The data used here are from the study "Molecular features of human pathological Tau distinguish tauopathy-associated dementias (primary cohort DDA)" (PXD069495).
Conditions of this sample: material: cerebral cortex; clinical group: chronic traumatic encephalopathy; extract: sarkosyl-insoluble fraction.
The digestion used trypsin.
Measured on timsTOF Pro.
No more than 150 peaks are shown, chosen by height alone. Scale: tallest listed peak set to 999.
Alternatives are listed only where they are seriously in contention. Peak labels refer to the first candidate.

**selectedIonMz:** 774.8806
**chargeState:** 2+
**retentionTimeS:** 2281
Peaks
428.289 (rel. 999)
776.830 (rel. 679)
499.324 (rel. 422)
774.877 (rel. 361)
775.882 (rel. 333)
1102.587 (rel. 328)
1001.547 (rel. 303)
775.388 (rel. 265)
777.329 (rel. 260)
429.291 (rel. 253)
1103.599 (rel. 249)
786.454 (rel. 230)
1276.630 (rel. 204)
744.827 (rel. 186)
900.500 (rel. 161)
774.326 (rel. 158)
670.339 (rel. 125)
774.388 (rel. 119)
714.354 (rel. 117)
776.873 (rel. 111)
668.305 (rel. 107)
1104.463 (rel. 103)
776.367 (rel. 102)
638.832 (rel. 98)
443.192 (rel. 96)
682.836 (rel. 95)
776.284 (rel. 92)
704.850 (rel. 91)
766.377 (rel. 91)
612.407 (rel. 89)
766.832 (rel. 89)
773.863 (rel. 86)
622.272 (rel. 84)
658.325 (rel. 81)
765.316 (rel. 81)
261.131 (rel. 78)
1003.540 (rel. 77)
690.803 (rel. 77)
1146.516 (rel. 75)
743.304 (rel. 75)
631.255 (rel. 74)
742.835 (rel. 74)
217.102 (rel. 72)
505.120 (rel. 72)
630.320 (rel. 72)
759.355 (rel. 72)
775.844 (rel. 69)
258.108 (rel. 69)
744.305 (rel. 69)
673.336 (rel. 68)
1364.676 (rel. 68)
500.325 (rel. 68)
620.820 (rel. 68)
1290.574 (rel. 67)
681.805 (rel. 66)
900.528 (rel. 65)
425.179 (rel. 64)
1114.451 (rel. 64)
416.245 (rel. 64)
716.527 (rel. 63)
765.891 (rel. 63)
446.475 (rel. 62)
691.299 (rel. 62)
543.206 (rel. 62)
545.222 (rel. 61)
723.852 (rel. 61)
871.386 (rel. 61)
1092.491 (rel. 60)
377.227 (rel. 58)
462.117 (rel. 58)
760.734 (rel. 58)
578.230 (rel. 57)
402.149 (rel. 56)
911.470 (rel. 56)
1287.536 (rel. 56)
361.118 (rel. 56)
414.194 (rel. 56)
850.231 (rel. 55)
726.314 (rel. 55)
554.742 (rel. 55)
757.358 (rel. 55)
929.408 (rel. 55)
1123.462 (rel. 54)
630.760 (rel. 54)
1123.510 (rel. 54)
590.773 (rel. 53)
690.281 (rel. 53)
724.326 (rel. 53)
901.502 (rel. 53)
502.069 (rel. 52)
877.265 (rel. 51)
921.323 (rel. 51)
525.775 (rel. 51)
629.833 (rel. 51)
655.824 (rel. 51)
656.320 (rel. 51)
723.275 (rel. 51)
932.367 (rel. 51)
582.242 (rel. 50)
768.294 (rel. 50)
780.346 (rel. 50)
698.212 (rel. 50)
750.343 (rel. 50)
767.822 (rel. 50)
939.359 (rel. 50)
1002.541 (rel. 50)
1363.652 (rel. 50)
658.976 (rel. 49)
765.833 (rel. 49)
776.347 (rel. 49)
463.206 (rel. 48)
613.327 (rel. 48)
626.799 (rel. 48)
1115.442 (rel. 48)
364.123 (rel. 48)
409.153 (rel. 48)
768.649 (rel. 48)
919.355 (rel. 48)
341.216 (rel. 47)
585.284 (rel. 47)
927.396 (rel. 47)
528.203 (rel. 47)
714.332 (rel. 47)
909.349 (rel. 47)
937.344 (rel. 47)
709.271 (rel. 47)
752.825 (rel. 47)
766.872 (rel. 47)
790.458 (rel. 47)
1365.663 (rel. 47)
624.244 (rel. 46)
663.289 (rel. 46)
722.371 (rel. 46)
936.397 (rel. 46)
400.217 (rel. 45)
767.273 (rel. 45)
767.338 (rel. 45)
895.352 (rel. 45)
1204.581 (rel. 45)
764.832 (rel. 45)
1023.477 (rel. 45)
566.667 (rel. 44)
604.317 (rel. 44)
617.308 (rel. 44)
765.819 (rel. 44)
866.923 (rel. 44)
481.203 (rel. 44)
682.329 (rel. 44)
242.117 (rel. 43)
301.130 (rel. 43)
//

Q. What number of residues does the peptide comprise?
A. Its length is 14 residues.

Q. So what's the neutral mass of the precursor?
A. A neutral mass of 1547.747 Da follows from (m/z − 1.00728) × 2.

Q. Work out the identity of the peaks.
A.
* 428.289 = y4
* 429.291 = y4 iso1
* 499.324 = y5
* 500.325 = y5 iso1
* 612.407 = y6
* 630.320 = y11-NH3²⁺
* 631.255 = b6-H2O
* 638.832 = y11²⁺
* 673.336 = y12-H2O²⁺
* 682.329 = y12²⁺
* 766.377 = precursor-NH3²⁺
* 766.872 = precursor-NH3²⁺ iso1
* 774.877 = precursor²⁺
* 786.454 = y7
* 900.500 = y8
* 901.502 = y8 iso1
* 909.349 = a8
* 919.355 = b8-H2O
* 937.344 = b8
* 1001.547 = y9
* 1002.541 = y9 iso1
* 1102.587 = y10
* 1103.599 = y10 iso1
* 1104.463 = b10-NH3
* 1276.630 = y11
* 1363.652 = y12

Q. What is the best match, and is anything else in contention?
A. NASC[+71.0371]TTNC[+71.0371]LAPLAK [0.99]

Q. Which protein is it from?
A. Glyceraldehyde-3-phosphate dehydrogenase (GAPDH, P04406), residues 149 to 162; number of other genes with the same peptide: 1.